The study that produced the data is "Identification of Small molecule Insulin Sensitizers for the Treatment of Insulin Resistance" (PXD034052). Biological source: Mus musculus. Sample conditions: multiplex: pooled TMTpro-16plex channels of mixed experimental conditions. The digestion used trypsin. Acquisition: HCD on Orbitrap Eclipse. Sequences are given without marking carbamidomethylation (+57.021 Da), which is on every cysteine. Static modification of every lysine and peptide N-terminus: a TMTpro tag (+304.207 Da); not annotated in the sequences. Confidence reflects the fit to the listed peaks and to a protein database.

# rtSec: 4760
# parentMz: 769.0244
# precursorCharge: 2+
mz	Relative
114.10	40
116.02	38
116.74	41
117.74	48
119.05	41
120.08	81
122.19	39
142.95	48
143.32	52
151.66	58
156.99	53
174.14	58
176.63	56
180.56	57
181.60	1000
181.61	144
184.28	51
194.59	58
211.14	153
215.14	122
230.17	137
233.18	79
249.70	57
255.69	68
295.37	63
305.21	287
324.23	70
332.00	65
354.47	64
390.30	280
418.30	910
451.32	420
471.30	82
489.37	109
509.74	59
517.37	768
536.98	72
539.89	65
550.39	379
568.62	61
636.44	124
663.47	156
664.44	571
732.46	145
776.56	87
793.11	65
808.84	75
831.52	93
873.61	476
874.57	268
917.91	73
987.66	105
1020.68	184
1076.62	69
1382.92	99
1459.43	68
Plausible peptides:
#1 LVFPLIVK - 99%
Formula: C64[13C]14H131N11[15N]4O15; Precursor error: +2.8 ppm; Cleavages seen: 7 of 7; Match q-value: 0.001; Organism: Mus musculus; Order not fixed by the main ion series: none
Peak assignments: 120.08: imm F, 211.14: internal-PL, 305.21: cleaved tag, 324.23: internal-PLI, 390.30: a1, 418.30: b1, 451.32: y1, 471.30: internal-FPLI, 489.37: a2, 517.37: b2, 550.39: y2, 636.44: a3, 663.47: y3, 664.44: b3, 776.56: y4, 873.61: y5, 874.57: b5, 987.66: b6, 1020.68: y6